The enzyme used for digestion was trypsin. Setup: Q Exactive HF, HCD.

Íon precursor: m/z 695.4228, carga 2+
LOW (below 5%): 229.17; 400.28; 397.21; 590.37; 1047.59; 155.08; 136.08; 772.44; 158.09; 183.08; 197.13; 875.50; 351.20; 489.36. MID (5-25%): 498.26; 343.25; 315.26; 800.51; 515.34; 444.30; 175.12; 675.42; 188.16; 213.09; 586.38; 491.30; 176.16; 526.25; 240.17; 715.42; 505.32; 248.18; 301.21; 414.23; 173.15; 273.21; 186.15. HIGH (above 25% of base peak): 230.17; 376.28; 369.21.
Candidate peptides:
#1 [TMT6plex]-LTAAEGLEK[TMT6plex]: 0.99
Modifications: a TMT 6/10/11-plex tag on the N-terminus and a TMT 6/10/11-plex tag on K9 | Formula: C56[13C]8H110N12[15N]2O19 | Calculated mass: 1388.8281 Da | Error: +2.1 ppm | Intensity explained: 56% | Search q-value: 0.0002 | Observed mass: 1388.831 Da
Peak labels: tag ion 230.17; y1 376.28; b1 343.25; a1 315.26; b3 515.34; b2 444.30; y4 675.42; b4 586.38; b5 715.42; y2 505.32; y8 1047.59; b6 772.44; y6 875.50